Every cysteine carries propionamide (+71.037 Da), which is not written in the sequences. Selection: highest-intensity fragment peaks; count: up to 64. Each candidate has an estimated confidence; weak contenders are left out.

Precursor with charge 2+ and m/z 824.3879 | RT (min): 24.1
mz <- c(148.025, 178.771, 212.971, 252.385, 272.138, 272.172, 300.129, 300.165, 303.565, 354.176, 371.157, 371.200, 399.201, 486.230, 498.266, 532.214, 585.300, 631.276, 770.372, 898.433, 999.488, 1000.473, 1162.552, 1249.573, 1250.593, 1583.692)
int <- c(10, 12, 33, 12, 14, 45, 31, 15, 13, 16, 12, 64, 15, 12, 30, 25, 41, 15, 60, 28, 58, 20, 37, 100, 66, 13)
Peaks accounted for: 272.172 -> y2, 498.266 -> y4, 585.300 -> y5, 770.372 -> y7, 898.433 -> y8, 999.488 -> y9, 1162.552 -> y10, 1249.573 -> y11, 300.129 -> b5, 399.201 -> b6, 486.230 -> b7, 631.276 -> b8-H2O
Proposed sequence: AGGGGVSYTQGQSPEPR 99%
Elemental formula: C68H106N22O26 | Theoretical neutral mass: 1646.7649 Da | Mass error: -2.2 ppm | Cleavages seen: 9 of 16 | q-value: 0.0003 | Measured neutral mass: 1646.761 Da | Order not shown by the fragments: A1-G5, G11-Q12, P14-E15, P16-R17

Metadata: The sample material stems from Bos taurus. Sample details: strain: German Holstein; material: kidney cortex and medulla; medium: total mixed ration, 15% crude protein. The digestion used trypsin. MS instrument: Q Exactive HF.